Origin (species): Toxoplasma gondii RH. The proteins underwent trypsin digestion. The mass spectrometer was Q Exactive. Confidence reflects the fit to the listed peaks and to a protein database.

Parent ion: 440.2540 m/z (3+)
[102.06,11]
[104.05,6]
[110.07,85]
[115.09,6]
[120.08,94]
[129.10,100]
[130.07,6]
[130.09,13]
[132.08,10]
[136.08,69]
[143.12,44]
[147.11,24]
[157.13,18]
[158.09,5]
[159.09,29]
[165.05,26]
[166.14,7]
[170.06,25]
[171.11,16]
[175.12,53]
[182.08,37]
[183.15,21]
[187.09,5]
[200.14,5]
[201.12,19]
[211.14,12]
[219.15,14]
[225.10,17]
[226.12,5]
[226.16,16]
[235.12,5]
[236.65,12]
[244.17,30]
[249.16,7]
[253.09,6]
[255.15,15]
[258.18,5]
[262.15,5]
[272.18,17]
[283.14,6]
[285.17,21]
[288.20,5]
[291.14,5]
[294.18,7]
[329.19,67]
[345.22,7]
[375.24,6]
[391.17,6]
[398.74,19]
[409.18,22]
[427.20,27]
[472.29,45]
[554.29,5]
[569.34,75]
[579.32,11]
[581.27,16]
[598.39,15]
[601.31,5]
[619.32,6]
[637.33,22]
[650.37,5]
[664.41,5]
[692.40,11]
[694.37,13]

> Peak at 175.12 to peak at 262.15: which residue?
The spacing comes out at 87.03. That corresponds to serine (S), residue mass 87.03.

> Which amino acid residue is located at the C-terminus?
That is arginine (R).

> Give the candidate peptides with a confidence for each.
1) HSTTPLLPPLSR	99%

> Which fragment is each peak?
110.07 = H immonium, 158.09 = y1-NH3, 175.12 = y1, 225.10 = b2, 236.65 = y4^2, 262.15 = y2, 285.17 = y5^2, 375.24 = y3, 409.18 = b4-H2O, 427.20 = b4, 472.29 = y4, 569.34 = y5, 619.32 = b6-H2O, 637.33 = b6, 664.41 = y6-H2O

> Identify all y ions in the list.
y1, y2, y3, y4 and y5.